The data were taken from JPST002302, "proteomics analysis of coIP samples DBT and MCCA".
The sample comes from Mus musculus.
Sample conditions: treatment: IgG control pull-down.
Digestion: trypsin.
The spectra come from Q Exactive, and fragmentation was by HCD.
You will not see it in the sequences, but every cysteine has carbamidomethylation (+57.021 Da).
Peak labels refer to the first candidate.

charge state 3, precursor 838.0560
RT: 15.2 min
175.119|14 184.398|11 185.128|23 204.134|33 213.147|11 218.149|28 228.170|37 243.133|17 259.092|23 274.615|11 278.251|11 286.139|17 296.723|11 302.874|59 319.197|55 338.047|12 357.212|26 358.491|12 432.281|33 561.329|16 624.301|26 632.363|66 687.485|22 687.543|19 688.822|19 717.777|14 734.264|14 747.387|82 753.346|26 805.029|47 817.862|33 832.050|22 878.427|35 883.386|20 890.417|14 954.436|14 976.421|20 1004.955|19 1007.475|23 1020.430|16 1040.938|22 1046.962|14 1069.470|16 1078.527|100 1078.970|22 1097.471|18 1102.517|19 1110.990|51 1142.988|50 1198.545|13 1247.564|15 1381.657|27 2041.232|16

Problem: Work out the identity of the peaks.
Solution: 218.149 y2; 319.197 y3; 432.281 y4; 561.329 y5; 632.363 y6; 747.387 y7; 878.427 y8; 1007.475 y9; 954.436 y16(2+); 1004.955 y17(2+); 1142.988 y19(2+); 805.029 y20(3+); 228.170 b2; 357.212 b3; 624.301 b10(2+); 688.822 b11(2+); 753.346 b12(2+); 817.862 b13(2+); 883.386 b14(2+); 976.421 b16(2+); 1040.938 b17(2+); 1097.471 b18(2+); 1247.564 y11-18; 1069.470 y18-18(2+); 1110.990 y19-64(2+); 1198.545 y20-17(2+); 832.050 precursor-18(3+); 243.133 internal-LE; 259.092 internal-EE

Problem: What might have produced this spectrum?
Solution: VKEM(ox)TERLEDEEEMN(deam)AELTAK, confident, 99%